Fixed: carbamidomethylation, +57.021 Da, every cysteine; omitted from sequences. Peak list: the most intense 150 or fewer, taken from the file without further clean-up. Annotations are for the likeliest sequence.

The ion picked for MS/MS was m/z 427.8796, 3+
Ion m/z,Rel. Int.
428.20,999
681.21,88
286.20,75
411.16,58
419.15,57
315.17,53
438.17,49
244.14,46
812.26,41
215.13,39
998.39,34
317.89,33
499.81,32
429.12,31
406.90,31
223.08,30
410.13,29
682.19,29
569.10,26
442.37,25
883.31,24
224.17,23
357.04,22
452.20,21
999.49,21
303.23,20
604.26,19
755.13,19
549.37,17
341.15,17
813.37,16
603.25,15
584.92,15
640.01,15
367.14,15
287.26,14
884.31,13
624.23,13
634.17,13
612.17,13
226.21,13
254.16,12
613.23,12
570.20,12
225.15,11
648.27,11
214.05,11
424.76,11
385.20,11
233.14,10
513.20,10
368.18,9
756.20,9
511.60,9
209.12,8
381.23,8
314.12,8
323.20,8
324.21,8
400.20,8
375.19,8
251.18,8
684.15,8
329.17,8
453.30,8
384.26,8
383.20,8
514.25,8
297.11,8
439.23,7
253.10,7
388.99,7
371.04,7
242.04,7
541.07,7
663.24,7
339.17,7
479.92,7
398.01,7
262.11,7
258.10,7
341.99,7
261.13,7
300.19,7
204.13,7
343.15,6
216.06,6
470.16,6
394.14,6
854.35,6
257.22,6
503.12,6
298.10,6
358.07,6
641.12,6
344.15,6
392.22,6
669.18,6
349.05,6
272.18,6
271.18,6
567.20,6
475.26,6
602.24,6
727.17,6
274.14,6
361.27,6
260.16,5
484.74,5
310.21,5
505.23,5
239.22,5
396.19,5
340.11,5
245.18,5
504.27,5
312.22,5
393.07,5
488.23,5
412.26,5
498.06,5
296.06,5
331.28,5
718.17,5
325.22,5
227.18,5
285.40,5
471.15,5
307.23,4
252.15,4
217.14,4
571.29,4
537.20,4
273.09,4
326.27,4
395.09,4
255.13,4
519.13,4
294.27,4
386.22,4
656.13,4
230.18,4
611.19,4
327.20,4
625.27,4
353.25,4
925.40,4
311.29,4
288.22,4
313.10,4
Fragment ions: y2+ at 244.14; y3+ at 315.17; y4+ at 452.20; y5+ at 567.20; y6+ at 624.23; y7+ at 681.21; y7++ at 341.15; y8+ at 812.26; y8++ at 406.90; y9+ at 883.31; y9++ at 442.37; y10+ at 998.39; y10++ at 499.81; y11++ at 549.37; y12++ at 584.92; b5+ at 470.16; y3-H2O+ at 297.11; y4+ iso1 at 453.30; y6+ iso1 at 625.27; y7+ iso1 at 682.19; y8+ iso1 at 813.37; y9+ iso1 at 884.31; y10+ iso1 at 999.49
Interpretation: IAVDAMGGDHAPK
Estimated confidence: confident, 99%
Modified residues: none; Monoisotopic mass: 1280.6183 Da; Share of listed intensity explained: 20%; Source protein: Phosphate acyltransferase (plsX, P71018); Position in protein: 3-15; Taxon: Bacillus subtilis; Observed mass: 1280.617 Da; Order not fixed by the main ion series: P12-K13

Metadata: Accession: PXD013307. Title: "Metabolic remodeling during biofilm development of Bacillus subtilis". The sample comes from Bacillus subtilis subsp. subtilis NCIB 3610 = ATCC 6051 = DSM 10. Conditions of this sample: strain: NCIB 3610; material: pellicle biofilm cells; time: 28 h. The protease here was trypsin. Precursor fragmentation: HCD. Fragment m/z values are accurate only to about 0.5.